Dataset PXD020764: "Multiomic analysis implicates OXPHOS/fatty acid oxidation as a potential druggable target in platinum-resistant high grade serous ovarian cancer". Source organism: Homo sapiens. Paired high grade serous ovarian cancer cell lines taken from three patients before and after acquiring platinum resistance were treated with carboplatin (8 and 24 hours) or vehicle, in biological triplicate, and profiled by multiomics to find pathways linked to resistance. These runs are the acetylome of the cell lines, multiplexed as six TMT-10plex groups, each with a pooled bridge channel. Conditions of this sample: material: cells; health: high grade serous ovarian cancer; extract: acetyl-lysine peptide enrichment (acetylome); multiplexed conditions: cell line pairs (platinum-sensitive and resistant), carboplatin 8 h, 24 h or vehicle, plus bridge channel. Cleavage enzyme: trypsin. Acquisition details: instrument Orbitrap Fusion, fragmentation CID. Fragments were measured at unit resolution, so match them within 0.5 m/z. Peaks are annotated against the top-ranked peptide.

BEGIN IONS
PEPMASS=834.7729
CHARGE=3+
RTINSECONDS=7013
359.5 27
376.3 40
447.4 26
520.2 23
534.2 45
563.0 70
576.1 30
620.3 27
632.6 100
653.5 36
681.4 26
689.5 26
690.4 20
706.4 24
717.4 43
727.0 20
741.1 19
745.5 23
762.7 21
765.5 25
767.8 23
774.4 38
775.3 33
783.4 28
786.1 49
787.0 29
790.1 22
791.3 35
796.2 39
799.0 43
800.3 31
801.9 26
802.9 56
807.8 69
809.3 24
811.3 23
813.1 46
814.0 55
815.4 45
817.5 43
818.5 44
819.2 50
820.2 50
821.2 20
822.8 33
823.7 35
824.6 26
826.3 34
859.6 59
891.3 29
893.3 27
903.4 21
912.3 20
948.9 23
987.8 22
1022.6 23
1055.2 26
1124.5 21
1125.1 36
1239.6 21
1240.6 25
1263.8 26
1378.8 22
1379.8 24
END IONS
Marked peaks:
  376.3 y1 +K[TMT6plex]
  447.4 y2 +A
  534.2 y3 +S
  681.4 y4 +F
  912.3 y6 +AC[Carbamidomethyl]
  1124.5 y8 +PD
  563.0 y8^2
  1239.6 y9 +D
  620.3 y9^2
  741.1 y11^2 +QI
  689.5 b5
  859.6 b6 +K[Acetyl]
  1022.6 b7 +Y
  576.1 b8^2 +Q
  1263.8 b9 +I
  632.6 b9^2
  1378.8 b10 +D
  796.2 b12^2 +PD
  1379.8 b10+i
Leading candidate: [TMT6plex]-FGIAAK[Acetyl]YQIDPDAC[Carbamidomethyl]FSAK[TMT6plex]
Assignment confidence: 99%
Modified residues: a TMT 6/10/11-plex tag on the N-terminus, acetylation on K6, carbamidomethylation on C14 and a TMT 6/10/11-plex tag on K18 | Chemical formula: C109[13C]8H178N24[15N]2O32S | Calculated mass: 2501.3030 Da | Backbone bonds with an ion: 11 of 17